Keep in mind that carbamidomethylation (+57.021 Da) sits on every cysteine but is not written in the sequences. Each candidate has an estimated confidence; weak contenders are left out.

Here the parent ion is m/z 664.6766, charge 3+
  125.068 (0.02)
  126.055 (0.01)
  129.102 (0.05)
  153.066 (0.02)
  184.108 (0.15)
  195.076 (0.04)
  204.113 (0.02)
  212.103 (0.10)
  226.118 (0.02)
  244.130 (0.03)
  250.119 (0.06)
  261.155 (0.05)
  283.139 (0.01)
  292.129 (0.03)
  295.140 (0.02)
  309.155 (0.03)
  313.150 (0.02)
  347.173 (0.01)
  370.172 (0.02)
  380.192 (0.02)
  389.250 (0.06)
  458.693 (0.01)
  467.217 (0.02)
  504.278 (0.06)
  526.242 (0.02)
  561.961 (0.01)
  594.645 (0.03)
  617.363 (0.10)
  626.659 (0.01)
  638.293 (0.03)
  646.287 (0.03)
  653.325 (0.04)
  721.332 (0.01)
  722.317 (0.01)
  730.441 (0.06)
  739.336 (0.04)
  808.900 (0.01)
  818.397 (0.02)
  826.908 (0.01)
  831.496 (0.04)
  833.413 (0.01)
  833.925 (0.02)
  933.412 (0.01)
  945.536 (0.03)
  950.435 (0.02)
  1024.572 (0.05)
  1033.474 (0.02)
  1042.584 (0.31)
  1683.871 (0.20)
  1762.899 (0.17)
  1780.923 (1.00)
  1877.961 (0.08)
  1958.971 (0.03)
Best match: NPPPANSGNTPNTLLDKNK
ID confidence: high
Competing matches: none
Modified residues: none | Elemental formula: C84H138N26O30 | Mass error: +0.4 ppm | Matched intensity: 85% | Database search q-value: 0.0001 | Precursor neutral mass: 1991.008 Da | Order not fixed by the main ion series: P4-T10, N18-K19
Interpreted peaks:
- 261.155: y2
- 389.250: y3
- 504.278: y4
- 617.363: y5
- 730.441: y6
- 831.496: y7
- 945.536: y8
- 1042.584: y9
- 1683.871: y16
- 561.961: y16 3+
- 1780.923: y17
- 1877.961: y18
- 626.659: y18 3+
- 212.103: b2
- 309.155: b3
- 950.435: b10
- 129.102: y1-H2O
- 244.130: y2-NH3
- 1024.572: y9-H2O
- 833.925: y16-NH3 2+
- 1762.899: y17-H2O
- 195.076: b2-NH3
- 292.129: b3-NH3
- 933.412: b10-NH3
- 184.108: a2
- 283.139: internal-PAN
- 295.140: internal-NTP-H2O
- 313.150: internal-NTP
- 370.172: internal-PANS
- 380.192: internal-PPAN

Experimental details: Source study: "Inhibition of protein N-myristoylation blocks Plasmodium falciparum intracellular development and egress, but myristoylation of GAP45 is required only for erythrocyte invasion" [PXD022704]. Derived from Plasmodium falciparum 3D7. Sample details: strain: 3D7; material: schizont-stage parasites (saponin-lysed infected erythrocytes); treatment: vehicle (DMSO); time: 11 hours labelling, 34 to 45 hours post-invasion; medium: RPMI 1640 with Albumax II; extract: YnMyr-labelled proteins, neutravidin enriched. The sample was digested using trypsin. Mass spectrometer: Q Exactive.